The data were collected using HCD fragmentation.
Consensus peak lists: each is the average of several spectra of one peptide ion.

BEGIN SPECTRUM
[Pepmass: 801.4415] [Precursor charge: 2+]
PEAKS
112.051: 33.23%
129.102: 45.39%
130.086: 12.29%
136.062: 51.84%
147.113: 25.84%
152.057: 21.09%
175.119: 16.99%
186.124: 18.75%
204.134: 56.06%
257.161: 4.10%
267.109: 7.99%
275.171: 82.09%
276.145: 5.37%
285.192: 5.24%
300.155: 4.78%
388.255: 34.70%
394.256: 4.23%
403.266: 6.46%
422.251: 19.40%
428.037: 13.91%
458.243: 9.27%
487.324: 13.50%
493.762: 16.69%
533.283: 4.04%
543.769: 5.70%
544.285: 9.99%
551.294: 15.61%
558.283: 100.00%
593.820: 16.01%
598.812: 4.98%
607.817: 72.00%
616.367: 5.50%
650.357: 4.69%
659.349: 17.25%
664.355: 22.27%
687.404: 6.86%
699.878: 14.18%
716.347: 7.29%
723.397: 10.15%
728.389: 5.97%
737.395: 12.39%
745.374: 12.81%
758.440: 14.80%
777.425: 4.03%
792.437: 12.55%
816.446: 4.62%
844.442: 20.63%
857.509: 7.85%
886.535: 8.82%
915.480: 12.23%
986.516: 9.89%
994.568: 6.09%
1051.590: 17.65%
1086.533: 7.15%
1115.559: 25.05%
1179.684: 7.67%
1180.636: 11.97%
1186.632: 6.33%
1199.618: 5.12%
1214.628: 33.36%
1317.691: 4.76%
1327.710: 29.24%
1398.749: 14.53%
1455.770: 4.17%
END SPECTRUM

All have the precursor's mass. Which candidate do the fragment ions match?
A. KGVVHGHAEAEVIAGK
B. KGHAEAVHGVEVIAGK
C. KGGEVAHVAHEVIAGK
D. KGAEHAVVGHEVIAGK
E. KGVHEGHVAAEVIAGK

The answer is E, KGVHEGHVAAEVIAGK.

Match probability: 99%
Explained peaks: 558.283: b11 2+, 275.171: y3, 607.817: b12 2+, 204.134: y2, 129.102: y1-H2O, 388.255: y4, 1214.628: b12, 1327.710: b13, 147.113: y1, 1115.559: b11, 664.355: b13 2+, 844.442: b8, 422.251: b4, 186.124: b2, 1051.590: y11, 659.349: y13 2+, 493.762: b10 2+, 551.294: b5, 758.440: y8, 1398.749: b14, 699.878: b14 2+, 487.324: y5, 745.374: b7, 792.437: parent-H2O 2+, 737.395: y15 2+, 130.086: y1-NH3, 915.480: b9, 1180.636: y12, 986.516: b10, 458.243: b9 2+, 267.109: int(HE), 857.509: y9, 687.404: y7, 1186.632: a12, 994.568: y10, 728.389: b15 2+, 616.367: y6, 285.192: b3, 598.812: b12-H2O 2+, 300.155: int(AEV), 1317.691: y13, 816.446: a8, 394.256: a4, 1455.770: b15, 257.161: y3-H2O, 533.283: b5-H2O